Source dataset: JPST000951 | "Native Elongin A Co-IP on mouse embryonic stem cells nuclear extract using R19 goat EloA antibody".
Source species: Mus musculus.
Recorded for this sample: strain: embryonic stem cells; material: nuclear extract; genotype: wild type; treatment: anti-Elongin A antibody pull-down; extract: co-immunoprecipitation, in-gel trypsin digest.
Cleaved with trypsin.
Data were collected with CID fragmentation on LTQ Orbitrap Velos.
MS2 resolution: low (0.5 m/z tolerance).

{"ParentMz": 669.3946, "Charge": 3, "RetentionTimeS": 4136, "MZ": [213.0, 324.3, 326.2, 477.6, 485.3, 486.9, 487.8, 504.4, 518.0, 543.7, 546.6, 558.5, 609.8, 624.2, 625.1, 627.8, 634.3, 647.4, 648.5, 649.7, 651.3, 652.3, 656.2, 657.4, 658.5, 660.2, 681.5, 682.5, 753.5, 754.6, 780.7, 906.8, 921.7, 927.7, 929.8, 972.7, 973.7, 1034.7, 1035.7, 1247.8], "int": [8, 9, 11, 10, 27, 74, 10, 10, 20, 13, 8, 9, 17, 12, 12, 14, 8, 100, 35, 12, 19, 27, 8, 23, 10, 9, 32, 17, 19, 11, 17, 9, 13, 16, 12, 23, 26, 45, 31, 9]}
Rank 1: KVPTDVLPALPDIPLPAIH [fairly high]
PTMs: none
Formula: C95H156N22O25
Mass error: +0.4 ppm
Share of listed intensity explained: 53%
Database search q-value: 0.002
Protein: Elongin-A (Eloa, Q8CB77)
Position in protein: 473-491
Protein's organism: Mus musculus
Neutral mass: 2005.162 Da
Fragment ions: 324.3 (y(6)^2), 486.9 (y(9)^2), 518.0 (b(10)^2), 543.7 (y(10)^2), 624.2 (b(12)^2), 627.8 (y(12)^2), 647.4 (y(6)), 648.5 (y(6)+i), 753.5 (b(7)), 754.6 (b(7)+i), 921.7 (b(9)), 972.7 (y(9)), 1034.7 (b(10)), 1035.7 (b(10)+i)